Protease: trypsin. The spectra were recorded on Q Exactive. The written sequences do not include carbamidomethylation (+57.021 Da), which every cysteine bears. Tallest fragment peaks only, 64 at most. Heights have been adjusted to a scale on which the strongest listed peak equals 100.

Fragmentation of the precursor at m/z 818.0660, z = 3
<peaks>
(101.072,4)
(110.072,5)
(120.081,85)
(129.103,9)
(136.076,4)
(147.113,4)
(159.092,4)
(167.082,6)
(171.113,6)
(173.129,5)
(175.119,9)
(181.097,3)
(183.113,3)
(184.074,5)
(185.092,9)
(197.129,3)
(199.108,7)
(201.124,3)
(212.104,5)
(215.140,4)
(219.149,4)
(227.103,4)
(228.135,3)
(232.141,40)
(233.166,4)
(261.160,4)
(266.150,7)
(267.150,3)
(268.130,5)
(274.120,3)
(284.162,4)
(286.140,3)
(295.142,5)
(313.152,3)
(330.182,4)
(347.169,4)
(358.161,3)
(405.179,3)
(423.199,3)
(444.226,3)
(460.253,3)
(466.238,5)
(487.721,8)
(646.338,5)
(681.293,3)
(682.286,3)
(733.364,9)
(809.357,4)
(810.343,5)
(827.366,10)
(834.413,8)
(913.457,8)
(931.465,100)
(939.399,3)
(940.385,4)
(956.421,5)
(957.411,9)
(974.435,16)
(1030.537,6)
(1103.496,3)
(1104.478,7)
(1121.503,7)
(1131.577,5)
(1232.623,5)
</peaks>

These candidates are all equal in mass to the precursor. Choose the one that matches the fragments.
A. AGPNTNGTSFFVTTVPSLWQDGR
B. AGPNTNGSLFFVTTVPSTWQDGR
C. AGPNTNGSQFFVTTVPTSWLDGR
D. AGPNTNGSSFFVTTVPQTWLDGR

C, AGPNTNGSQFFVTTVPTSWLDGR. Series b and y, matched ions: 3 for A, 3 for B, 15 for C and 5 for D.

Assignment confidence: very high
Annotation: [(175.119, "y1"), (232.141, "y2"), (347.169, "y3"), (460.253, "y4"), (646.338, "y5"), (733.364, "y6"), (834.413, "y7"), (931.465, "y8"), (466.238, "y8²⁺"), (1030.537, "y9"), (1131.577, "y10"), (1232.623, "y11"), (827.366, "b9"), (974.435, "b10"), (1121.503, "b11"), (913.457, "y8-H2O"), (423.199, "b5-H2O"), (681.293, "b8-H2O"), (682.286, "b8-NH3"), (809.357, "b9-H2O"), (810.343, "b9-NH3"), (956.421, "b10-H2O"), (957.411, "b10-NH3"), (1103.496, "b11-H2O"), (1104.478, "b11-NH3"), (101.072, "a2"), (171.113, "internal PT-CO"), (173.129, "internal VT-CO"), (181.097, "internal PT-H2O"), (183.113, "internal VT-H2O"), (197.129, "internal VP"), (199.108, "internal PT"), (201.124, "internal VT"), (212.104, "internal PN"), (268.130, "internal PTS-H2O"), (274.120, "internal SW"), (286.140, "internal PTS"), (295.142, "internal PNT-H2O"), (313.152, "internal PNT"), (120.081, "Imm-F"), (159.092, "Imm-W")]